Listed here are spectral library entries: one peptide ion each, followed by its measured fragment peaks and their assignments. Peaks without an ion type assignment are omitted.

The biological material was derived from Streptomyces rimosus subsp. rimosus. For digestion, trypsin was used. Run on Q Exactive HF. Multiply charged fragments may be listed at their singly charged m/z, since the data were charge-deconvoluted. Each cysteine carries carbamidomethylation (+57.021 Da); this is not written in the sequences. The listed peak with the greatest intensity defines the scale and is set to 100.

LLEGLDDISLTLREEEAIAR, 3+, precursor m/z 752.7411
{173.129, 2} <int. IS-CO>
{175.119, 8} <y1+>
{185.129, 2} <int. AI>
{187.072, 3} <int. EG>
{197.129, 4} <int. LT-H2O>
{199.181, 32} <a2+>
{201.124, 4} <int. IS>
{215.139, 4} <int. LT>
{227.176, 15} <b2+>
{243.133, 3} <int. LE>
{300.154, 4} <int. LEG>
{413.238, 3} <b4+>
{430.280, 4} <y4+>
{559.321, 4} <y5+>
{817.401, 2} <y7+>
{1187.640, 3} <y10+>
{1300.727, 3} <y11+>
{1370.734, 3} <y12-NH3+>
{1387.758, 19} <y12+>
{1500.841, 34} <y13+>
{1615.867, 27} <y14+>
{1730.894, 40} <y15+>
{1843.976, 12} <y16+>
{1901.000, 70} <y17+>
{2012.033, 32} <y18-H2O+>
{2030.043, 100} <y18+>
{2143.126, 16} <y19+>
Estimated probability: 0.99

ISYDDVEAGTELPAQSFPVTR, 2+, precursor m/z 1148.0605
{175.119, 5} <y1+>
{183.113, 4} <b2-H2O+>
{201.124, 4} <b2+>
{223.108, 2} <int. SY-CO>
{229.118, 2} <int. VE>
{251.103, 3} <int. SY>
{276.167, 3} <y2+>
{297.156, 2} <int. PAQ>
{300.156, 2} <int. VEA>
{330.131, 3} <int. DDV>
{344.147, 2} <int. DVE>
{346.177, 2} <b3-H2O+>
{366.131, 4} <int. SYD>
{394.125, 8} <int. YDD>
{455.263, 2} <y4-NH3+>
{459.172, 3} <int. DDVE>
{472.289, 25} <y4+>
{479.214, 3} <b4+>
{481.158, 13} <int. SYDD>
{576.228, 6} <b5-H2O+>
{594.242, 8} <b5+>
{619.358, 7} <y5+>
{665.316, 3} <a6+>
{675.300, 3} <b6-H2O+>
{693.305, 5} <b6+>
{706.390, 11} <y6+>
{804.342, 3} <b7-H2O+>
{822.349, 3} <b7+>
{834.451, 5} <y7+>
{893.390, 4} <b8+>
{905.489, 3} <y8+>
{985.513, 4} <y9-NH3+>
{1002.538, 100} <y9+>
{1033.448, 2} <b10-H2O+>
{1115.623, 29} <y10+>
{1162.492, 4} <b11-H2O+>
{1244.665, 22} <y11+>
{1275.571, 2} <b12-H2O+>
{1345.715, 19} <y12+>
{1384.726, 3} <y13-H2O+>
{1385.718, 3} <y13-NH3+>
{1402.734, 65} <y13+>
{1473.771, 51} <y14+>
{1584.799, 9} <y15-H2O+>
{1602.813, 50} <y15+>
{1701.884, 9} <y16+>
{1816.907, 6} <y17+>
{1931.941, 3} <y18+>
Estimated probability: 0.99

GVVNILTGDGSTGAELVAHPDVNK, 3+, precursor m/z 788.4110
{200.140, 22} <int. NI-CO>
{214.119, 37} <int. VN>
{228.135, 19} <int. NI>
{230.115, 7} <int. TGA>
{256.166, 17} <b3+>
{261.156, 16} <y2+>
{327.204, 15} <int. VNI>
{341.217, 10} <int. NIL>
{360.225, 14} <y3+>
{370.209, 22} <b4+>
{421.255, 13} <int. LVAH>
{455.299, 11} <a5+>
{466.268, 19} <b5-NH3+>
{475.253, 7} <y4+>
{483.295, 19} <b5+>
{555.281, 8} <y5-NH3+>
{572.306, 100} <y5+>
{691.354, 10} <y6-H2O+>
{709.364, 34} <y6+>
{780.402, 51} <y7+>
{879.472, 33} <y8+>
{992.560, 30} <y9+>
{1121.599, 28} <y10+>
{1192.635, 22} <y11+>
{1249.656, 66} <y12+>
{1350.705, 26} <y13+>
{1437.740, 10} <y14+>
{1494.761, 29} <y15+>
{1666.810, 39} <y17+>
{1749.844, 9} <y18-H2O+>
{1767.854, 51} <y18+>
{1862.937, 13} <y19-H2O+>
{1880.940, 43} <y19+>
Estimated probability: 0.99

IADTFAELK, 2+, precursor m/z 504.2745
{74.061, 4} <immonium T>
{84.045, 5} <immonium E-H2O>
{84.082, 7} <immonium K-NH3>
{86.097, 100} <immonium L/I>
{102.056, 4} <immonium E>
{120.081, 25} <immonium F>
{129.103, 21} <y1-H2O+>
{130.087, 4} <y1-NH3+>
{147.113, 5} <y1+>
{157.134, 19} <a2+>
{185.129, 10} <b2+>
{249.124, 4} <int. TF>
{260.198, 7} <y2+>
{300.156, 2} <b3+>
{348.157, 3} <int. FAE>
{371.229, 2} <y3-H2O+>
{389.242, 2} <y3+>
{435.189, 4} <int. ADTF>
{460.280, 3} <y4+>
{607.347, 3} <y5+>
{708.395, 4} <y6+>
{823.423, 11} <y7+>
{894.460, 10} <y8+>
Estimated probability: 0.99

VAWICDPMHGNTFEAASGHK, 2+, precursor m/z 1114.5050
{159.092, 44} <immonium W>
{258.122, 4} <int. AW>
{266.163, 6} <y2-H2O+>
{272.177, 10} <int. WI-CO>
{284.172, 9} <y2+>
{300.169, 6} <int. WI>
{341.193, 7} <y3+>
{357.193, 44} <b3+>
{389.149, 6} <int. ICD>
{428.227, 16} <y4+>
{470.279, 7} <b4+>
{499.263, 7} <y5+>
{570.302, 12} <y6+>
{575.225, 5} <int. WICD>
{699.338, 6} <y7+>
{745.333, 6} <b6+>
{871.356, 4} <y16-NH3++>
{879.872, 10} <y16++>
{936.414, 7} <y17++>
{947.460, 8} <y9+>
{1056.450, 4} <y19-NH3++>
{1082.490, 9} <a9+>
{1110.476, 8} <b9+>
{1118.526, 31} <y11+>
{1237.567, 4} <y12-H2O+>
{1255.581, 27} <y12+>
{1386.636, 6} <y13+>
{1465.659, 14} <y14-H2O+>
{1483.680, 100} <y14+>
{1598.703, 8} <y15+>
{1658.690, 8} <b14+>
{1729.735, 6} <b15+>
{1758.748, 14} <y16+>
{1800.796, 6} <b16+>
{1871.803, 5} <y17+>
{1944.813, 4} <b18+>
{2040.864, 5} <y18-NH3+>
{2057.903, 23} <y18+>
Estimated probability: 0.99

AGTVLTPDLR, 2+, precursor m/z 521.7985
{74.061, 11} <immonium T>
{86.097, 100} <immonium L/I>
{101.071, 4} <a2+>
{112.087, 4} <immonium R-NH3>
{129.066, 3} <b2+>
{175.120, 22} <y1+>
{212.103, 29} <b3-H2O+>
{230.114, 11} <b3+>
{240.134, 4} <int. GTV-H2O>
{258.145, 4} <int. GTV>
{288.204, 62} <y2+>
{311.173, 14} <b4-H2O+>
{329.182, 3} <b4+>
{500.285, 17} <y4+>
{601.332, 37} <y5+>
{696.404, 5} <y6-H2O+>
{714.416, 50} <y6+>
{813.481, 7} <y7+>
Estimated probability: 0.99